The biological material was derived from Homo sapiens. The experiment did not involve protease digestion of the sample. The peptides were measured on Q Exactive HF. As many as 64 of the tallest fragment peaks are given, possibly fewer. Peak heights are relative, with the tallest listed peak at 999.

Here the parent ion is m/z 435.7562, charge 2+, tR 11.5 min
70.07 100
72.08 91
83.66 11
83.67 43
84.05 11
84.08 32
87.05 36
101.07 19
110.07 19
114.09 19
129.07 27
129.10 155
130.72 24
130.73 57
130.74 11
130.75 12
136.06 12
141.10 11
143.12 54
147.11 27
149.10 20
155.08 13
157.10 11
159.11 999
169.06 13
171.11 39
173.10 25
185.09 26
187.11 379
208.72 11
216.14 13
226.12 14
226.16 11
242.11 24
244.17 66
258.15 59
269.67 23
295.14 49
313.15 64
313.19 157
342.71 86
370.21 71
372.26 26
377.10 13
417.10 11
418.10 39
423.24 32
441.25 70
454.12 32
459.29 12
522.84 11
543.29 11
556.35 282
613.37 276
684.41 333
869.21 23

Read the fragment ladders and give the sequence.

The precursor sits at m/z 435.7562 with charge 2+, so the neutral mass is 869.498 Da.

Starting from water plus a proton (19.018), the y series reads from the C-terminus:
y1 147.11: +128.09 = K
y2 244.17: +97.06 = P
y3 372.26: +128.09 = K
y4 459.29: +87.03 = S
y5 556.35: +97.06 = P
y6 613.37: +57.02 = G
y7 684.41: +71.04 = A
Subtract the last y ion from the whole peptide (MH+): 186.10 = a gap (could be W, or S + V, in either order)

b ladder (N-terminus first), start = proton (1.007):
b2 187.11: +186.10 = a gap (could be S + V, in either order)
b3 258.15: +71.04 = A

Sequence with mass gaps: [186.10 Da]AGPSKPK.

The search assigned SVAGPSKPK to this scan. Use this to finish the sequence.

SV accounts for the 186.10 gap (calc. 186.100).
Total: 869.497 Da calculated, 869.498 Da from the precursor.

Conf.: 99%
Peak identities:
- immonium P, 70.07
- immonium V, 72.08
- immonium K-NH3, 84.08
- internal-AG-CO, 101.07
- internal-AG, 129.07
- y1-H2O, 129.10
- internal-VA-CO, 143.12
- y1, 147.11
- internal-GP, 155.08
- internal-PS-CO, 157.10
- a2, 159.11
- internal-VA, 171.11
- internal-PS, 185.09
- b2, 187.11
- internal-SK, 216.14
- internal-AGP, 226.12
- y2-H2O, 226.16
- internal-GPS, 242.11
- y2, 244.17
- b3, 258.15
- y5-H2O++, 269.67
- internal-AGPS, 313.15
- internal-PSK, 313.19
- y7++, 342.71
- internal-GPSK, 370.21
- y3, 372.26
- y4, 459.29
- y5, 556.35
- y6, 613.37
- y7, 684.41